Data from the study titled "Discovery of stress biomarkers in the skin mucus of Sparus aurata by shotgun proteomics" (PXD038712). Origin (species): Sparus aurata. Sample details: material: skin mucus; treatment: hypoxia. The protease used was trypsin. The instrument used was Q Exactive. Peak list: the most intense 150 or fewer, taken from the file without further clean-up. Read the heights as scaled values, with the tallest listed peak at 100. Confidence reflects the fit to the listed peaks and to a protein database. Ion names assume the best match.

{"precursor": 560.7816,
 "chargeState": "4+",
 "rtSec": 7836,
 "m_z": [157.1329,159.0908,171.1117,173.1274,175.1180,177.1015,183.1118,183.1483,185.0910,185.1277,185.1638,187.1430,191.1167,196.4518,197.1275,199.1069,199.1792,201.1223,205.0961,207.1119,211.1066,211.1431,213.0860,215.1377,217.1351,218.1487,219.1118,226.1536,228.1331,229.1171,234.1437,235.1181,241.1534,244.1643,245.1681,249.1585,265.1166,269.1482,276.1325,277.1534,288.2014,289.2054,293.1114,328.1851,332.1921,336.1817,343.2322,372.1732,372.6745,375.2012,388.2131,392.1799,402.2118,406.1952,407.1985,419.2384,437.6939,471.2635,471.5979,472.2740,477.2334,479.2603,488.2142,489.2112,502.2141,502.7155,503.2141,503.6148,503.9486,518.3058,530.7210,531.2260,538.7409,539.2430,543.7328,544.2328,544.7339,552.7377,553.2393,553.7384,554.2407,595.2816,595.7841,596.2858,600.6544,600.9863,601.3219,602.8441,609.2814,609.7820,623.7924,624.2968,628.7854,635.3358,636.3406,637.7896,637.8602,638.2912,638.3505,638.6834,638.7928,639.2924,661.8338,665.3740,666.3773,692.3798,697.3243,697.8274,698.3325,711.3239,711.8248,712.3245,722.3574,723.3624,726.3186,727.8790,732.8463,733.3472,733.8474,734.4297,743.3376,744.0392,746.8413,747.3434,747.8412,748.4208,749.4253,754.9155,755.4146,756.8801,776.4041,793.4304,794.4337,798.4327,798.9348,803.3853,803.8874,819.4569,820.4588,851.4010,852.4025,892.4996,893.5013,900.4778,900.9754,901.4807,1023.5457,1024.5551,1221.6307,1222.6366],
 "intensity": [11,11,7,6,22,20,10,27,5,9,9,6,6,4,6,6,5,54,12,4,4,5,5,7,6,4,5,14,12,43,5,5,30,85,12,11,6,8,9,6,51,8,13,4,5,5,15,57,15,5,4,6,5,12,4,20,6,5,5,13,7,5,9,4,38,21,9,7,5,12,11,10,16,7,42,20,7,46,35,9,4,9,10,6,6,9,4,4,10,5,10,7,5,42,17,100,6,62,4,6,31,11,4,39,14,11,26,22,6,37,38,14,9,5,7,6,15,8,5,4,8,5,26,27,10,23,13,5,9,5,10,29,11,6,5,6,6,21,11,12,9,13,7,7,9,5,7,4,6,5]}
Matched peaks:
244.1643	y2 +PK
343.2322	y3 +V
472.2740	y4 +E
635.3358	y5 +Y
748.4208	y6 +L
819.4569	y7 +A
1023.5457	y9 +GF
743.3376	b6
372.1732	b6(2+)
437.6939	b7(2+) +M
502.2141	b8(2+) +E
552.7377	b9(2+) +T
609.2814	b10(2+) +I
637.7896	b11(2+) +G
711.3239	b12(2+) +F
746.8413	b13(2+) +A
803.3853	b14(2+) +L
226.1536	y2-H2O
726.3186	b6-NH3
543.7328	b9-H2O(2+)
628.7854	b11-H2O(2+)
276.1325	internal GFA
332.1921	internal FAL
392.1799	internal YEV
406.1952	internal LYE
477.2334	internal ALYE
245.1681	y2 M+1
372.6745	b6(2+) M+1
407.1985	internal LYE M+1
502.7155	b8(2+) M+1
503.2141	b8(2+) M+2
544.2328	b9-H2O(2+) M+1
544.7339	b9-H2O(2+) M+2
553.2393	b9(2+) M+1
553.7384	b9(2+) M+2
554.2407	b9(2+) M+3
609.7820	b10(2+) M+1
636.3406	y5 M+1
638.2912	b11(2+) M+1
638.7928	b11(2+) M+2
639.2924	b11(2+) M+3
711.8248	b12(2+) M+1
712.3245	b12(2+) M+2
747.3434	b13(2+) M+1
747.8412	b13(2+) M+2
749.4253	y6 M+1
803.8874	b14(2+) M+1
820.4588	y7 M+1
1024.5551	y9 M+1
Assignment: RREGEDMETIGFALYEVPK (confidence 0.99)
PTMs: none
Chemical formula: C98H154N26O32S
Theoretical neutral mass: 2239.0943 Da
Matched intensity: 50%
Cleavages seen: 12 of 18
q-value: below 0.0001
Neutral mass: 2239.097 Da
Residues whose order the peaks leave open: R1-D6, P18-K19